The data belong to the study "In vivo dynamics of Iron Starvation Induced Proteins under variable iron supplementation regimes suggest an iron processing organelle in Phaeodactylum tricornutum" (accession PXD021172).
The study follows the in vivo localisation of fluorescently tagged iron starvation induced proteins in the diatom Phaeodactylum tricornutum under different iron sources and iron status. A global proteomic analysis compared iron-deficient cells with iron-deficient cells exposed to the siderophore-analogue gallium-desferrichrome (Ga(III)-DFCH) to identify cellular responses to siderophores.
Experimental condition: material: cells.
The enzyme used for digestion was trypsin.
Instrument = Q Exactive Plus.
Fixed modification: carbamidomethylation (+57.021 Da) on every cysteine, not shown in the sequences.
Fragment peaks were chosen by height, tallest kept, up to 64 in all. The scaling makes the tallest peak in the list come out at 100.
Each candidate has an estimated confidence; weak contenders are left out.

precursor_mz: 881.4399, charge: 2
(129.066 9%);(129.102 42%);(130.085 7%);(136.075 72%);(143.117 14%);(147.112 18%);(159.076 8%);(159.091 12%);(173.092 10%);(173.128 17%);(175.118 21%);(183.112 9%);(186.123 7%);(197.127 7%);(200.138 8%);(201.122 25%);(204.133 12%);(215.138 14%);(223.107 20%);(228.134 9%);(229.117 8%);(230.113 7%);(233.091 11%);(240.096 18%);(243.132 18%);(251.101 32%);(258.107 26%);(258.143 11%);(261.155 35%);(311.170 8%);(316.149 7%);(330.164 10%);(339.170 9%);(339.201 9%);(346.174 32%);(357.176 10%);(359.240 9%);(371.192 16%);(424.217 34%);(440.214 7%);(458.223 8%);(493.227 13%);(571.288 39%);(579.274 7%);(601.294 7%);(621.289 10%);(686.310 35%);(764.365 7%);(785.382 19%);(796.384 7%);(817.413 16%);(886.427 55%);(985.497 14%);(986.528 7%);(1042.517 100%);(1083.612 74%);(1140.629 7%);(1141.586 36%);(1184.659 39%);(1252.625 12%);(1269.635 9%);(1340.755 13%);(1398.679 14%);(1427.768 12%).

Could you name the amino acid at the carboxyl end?
Lysine (K)

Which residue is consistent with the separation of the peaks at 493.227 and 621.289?
The peaks are 128.062 apart, matching glutamine (Q) with residue mass 128.059.

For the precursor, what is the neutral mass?
(m/z − 1.00728) × 2 = 1760.865 Da.

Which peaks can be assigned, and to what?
[(147.112, "y1+"), (204.133, "y2+"), (261.155, "y3+"), (424.217, "y4+"), (571.288, "y5+"), (686.310, "y6+"), (785.382, "y7+"), (886.427, "y8+"), (985.497, "y9+"), (1042.517, "y10+"), (1141.586, "y11+"), (1269.635, "y12+"), (1398.679, "y13+"), (251.101, "b2+"), (493.227, "b4+"), (621.289, "b5+"), (129.102, "y1-H2O+"), (130.085, "y1-NH3+"), (186.123, "y2-H2O+"), (1252.625, "y12-NH3+"), (233.091, "b2-H2O+"), (346.174, "b3-H2O+"), (223.107, "a2+"), (173.128, "int. SI-CO"), (183.112, "int. SI-H2O"), (200.138, "int. QV-CO"), (201.122, "int. SI"), (215.138, "int. IE-CO"), (228.134, "int. QV"), (230.113, "int. EQ-CO"), (240.096, "int. EQ-H2O"), (243.132, "int. IE"), (258.107, "int. EQ"), (258.143, "int. GVT"), (316.149, "int. TVD"), (330.164, "int. SIE"), (357.176, "int. EQV"), (371.192, "int. IEQ"), (458.223, "int. SIEQ"), (136.075, "immonium Y")]

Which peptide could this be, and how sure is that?
YSIEQVGVTVDFYGGK [confident, 99%]

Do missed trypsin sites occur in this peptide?
The peptide contains none.

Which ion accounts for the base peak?
m/z 1042.517: y10+, the last 10 residues (GVTVDFYGGK), charge 1+.

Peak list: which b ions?
b2, b4 and b5.

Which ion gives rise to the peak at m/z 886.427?
m/z 886.427 represents y8+, namely the last 8 residues (TVDFYGGK), charge 1+.